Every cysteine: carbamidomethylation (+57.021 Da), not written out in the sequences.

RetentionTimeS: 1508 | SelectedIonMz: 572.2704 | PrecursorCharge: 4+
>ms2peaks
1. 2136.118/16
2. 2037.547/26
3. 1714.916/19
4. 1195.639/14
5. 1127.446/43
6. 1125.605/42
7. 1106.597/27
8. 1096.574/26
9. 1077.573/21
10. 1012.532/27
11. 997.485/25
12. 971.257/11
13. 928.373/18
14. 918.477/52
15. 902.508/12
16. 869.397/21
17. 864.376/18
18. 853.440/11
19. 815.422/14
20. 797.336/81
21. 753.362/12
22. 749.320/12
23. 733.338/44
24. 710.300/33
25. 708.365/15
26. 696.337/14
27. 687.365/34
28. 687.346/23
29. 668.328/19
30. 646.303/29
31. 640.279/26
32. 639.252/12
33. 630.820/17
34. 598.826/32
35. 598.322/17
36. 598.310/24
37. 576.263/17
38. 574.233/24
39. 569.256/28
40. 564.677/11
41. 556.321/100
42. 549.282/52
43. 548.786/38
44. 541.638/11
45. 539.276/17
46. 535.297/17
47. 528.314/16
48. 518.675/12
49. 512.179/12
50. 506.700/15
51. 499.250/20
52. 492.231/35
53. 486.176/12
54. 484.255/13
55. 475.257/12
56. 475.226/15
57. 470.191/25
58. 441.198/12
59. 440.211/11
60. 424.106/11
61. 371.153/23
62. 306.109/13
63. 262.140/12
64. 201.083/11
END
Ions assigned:
- y4, 492.23
- y6 +AM(ox), 710.30
- y7 +S, 797.34
- y8 +M, 928.37
- b5, 528.31
- b9, 997.49
- b9²⁺, 499.25
- b10 +V, 1096.57
- b10²⁺, 548.79
- b11 +V, 1195.64
- b11²⁺, 598.32
- y6-CH4SO, 646.30
- y7-CH4SO, 733.34
- y8-CH4SO, 864.38
- int(SAM(ox)), 306.11
- int(PQDE), 470.19
- int(PQDEV), 569.26
- int(PQDEVV), 668.33
- b10²⁺ M+1, 549.28
Ranking:
1. VKDGKPQDEVVYMSAM(ox)EESK (high)
Mods: oxidation on M16 | Chemical formula: C96H156N24O36S2 | Calculated mass: 2285.0555 Da | Share of listed intensity explained: 37% | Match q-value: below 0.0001 | From protein: DNA-directed RNA polymerase subunit beta (rpoB, B8GZW7) | Residues: 602-621 | Species: Caulobacter vibrioides | Observed mass: 2285.052 Da | Order taken from the database: V1-K5, P6-E9, A15-M16, E17-K20

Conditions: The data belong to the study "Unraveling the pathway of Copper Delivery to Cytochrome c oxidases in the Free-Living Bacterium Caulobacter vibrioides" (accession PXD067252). The sample under study is from Caulobacter vibrioides NA1000. Sample conditions: strain: NA1000; material: whole cells. Digestion: trypsin. Recorded on timsTOF Pro.